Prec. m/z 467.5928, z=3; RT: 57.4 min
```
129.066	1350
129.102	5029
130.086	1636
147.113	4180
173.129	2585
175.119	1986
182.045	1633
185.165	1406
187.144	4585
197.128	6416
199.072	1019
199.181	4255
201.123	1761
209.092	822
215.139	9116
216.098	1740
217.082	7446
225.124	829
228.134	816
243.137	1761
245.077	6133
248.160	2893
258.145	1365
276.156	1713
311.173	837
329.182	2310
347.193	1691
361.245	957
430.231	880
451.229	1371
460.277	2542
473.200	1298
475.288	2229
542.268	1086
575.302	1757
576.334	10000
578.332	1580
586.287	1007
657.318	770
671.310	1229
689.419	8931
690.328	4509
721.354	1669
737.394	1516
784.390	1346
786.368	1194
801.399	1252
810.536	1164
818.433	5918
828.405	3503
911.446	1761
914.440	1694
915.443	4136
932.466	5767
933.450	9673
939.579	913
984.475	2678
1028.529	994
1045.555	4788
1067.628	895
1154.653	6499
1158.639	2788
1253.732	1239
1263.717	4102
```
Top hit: EILINKDDLAEK 0.99
Modifications: none
Chemical formula: C61H105N15O22
Precursor mass error: +0.5 ppm
Matched intensity: 36%
Bond coverage: 10 of 11
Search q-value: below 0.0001
Protein: Autophagy-related protein 16 domain-containing protein (g.23178, A0A1B6H368)
Residues: 318-329
Measured neutral mass: 1399.757 Da
Order not fixed by the main ion series: E1-I2
Annotation: 215.139 (a2), 818.433 (y7), 932.466 (y8), 129.102 (y1-H2O), 1045.555 (y9), 690.328 (y6), 147.113 (y1), 915.443 (y8-NH3), 1158.639 (y10), 460.277 (y4), 329.182 (y3-H2O), 243.137 (b2), 575.302 (y5), 276.156 (y2), 347.193 (y3), 130.086 (y1-NH3), 258.145 (y2-H2O), 473.200 (internal NKDD), 801.399 (y7-NH3), 1028.529 (y9-NH3), 225.124 (b2-H2O)

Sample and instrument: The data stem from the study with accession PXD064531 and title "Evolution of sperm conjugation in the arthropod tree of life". The sample: organism: Cuerna striata; material: spermatostyles (pooled from several males); extract: SDS-PAGE gel slice, in-gel tryptic digest; fraction: gel slice 2. Enzyme used for proteolysis: trypsin. The instrument in this experiment was Orbitrap Fusion Lumos.